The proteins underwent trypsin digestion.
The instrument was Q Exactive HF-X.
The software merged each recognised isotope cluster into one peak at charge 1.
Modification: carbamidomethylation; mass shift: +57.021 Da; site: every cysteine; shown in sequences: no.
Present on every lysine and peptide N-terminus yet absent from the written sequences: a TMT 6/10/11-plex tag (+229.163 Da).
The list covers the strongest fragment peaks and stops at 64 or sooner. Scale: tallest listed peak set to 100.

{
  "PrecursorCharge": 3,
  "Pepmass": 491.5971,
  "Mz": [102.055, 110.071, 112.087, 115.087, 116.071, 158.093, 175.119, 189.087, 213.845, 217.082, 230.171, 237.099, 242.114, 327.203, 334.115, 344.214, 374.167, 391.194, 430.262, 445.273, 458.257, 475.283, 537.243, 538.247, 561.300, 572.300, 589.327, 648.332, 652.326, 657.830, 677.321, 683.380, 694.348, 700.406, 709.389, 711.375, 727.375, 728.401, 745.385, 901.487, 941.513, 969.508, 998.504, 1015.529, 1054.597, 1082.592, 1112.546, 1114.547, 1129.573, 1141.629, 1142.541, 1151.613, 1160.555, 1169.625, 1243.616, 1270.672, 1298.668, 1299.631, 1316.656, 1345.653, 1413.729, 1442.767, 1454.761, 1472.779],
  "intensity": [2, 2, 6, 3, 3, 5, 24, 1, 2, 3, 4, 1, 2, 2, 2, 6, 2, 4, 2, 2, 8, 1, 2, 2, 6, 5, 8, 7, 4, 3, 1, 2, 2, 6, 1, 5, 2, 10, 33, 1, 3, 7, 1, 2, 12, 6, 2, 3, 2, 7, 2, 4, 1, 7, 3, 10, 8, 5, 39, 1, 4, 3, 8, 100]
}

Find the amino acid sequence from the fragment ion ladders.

The precursor appears at m/z 491.5971 with charge 3+; its neutral mass is 1471.769 Da.

y ions: C-terminus first, starting mass water plus a proton (19.018):
y1 175.119: +156.101 = R
y3 391.194: +216.075 = a gap, perhaps D + T, or E + S
y5 561.300: +170.106 = a gap, perhaps A + V, or G + L/I
y6 648.332: +87.032 = S
y7 745.385: +97.053 = P
y8 901.487: +156.102 = R
y9 1015.529: +114.042 = N
y10 1129.573: +114.044 = N
Taking the last y ion from MH+ leaves 343.20 = N with the terminal +229.16

From the N-terminus, the b series, with one proton (1.007) as its origin:
b1 344.214: +343.207 = N with the terminal +229.16
b2 458.257: +114.043 = N
b3 572.300: +114.043 = N
b4 728.401: +156.101 = R
b? 969.508: +241.107 = residues left unassigned
b? 1082.592: +113.084 = L/I
b? 1169.625: +87.033 = S
b? 1298.668: +129.043 = E
Going from the last b ion to the whole peptide (MH+ minus water): 156.10 = R

From b 969.508, y 561.300 and the neutral mass: 57.02 = G

NNNRPSGISER, calculated mass 1471.769 Da, is the peptide that was matched. Telling L from I takes more than these masses.

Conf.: high
Peak identities: 1472.779 [precursor], 745.385 [y7], 175.119 [y1], 1054.597 [a8], 728.401 [b4], 1270.672 [a10], 458.257 [b2], 1298.668 [b10], 969.508 [b7], 1169.625 [b9], 1141.629 [a9], 648.332 [y6], 1082.592 [b8], 344.214 [b1], 112.087 [imm(R-NH3)], 561.300 [y5], 700.406 [a4], 711.375 [b4-NH3], 572.300 [b3], 158.093 [y1-NH3], 230.171 [whole tag], 1151.613 [b9-H2O], 391.194 [y3], 941.513 [a7], 1112.546 [y10-NH3], 727.375 [y7-H2O], 374.167 [y3-NH3], 1129.573 [y10], 102.055 [imm(E)], 430.262 [a2], 1015.529 [y9], 242.114 [internal PSG], 901.487 [y8], 998.504 [y9-NH3]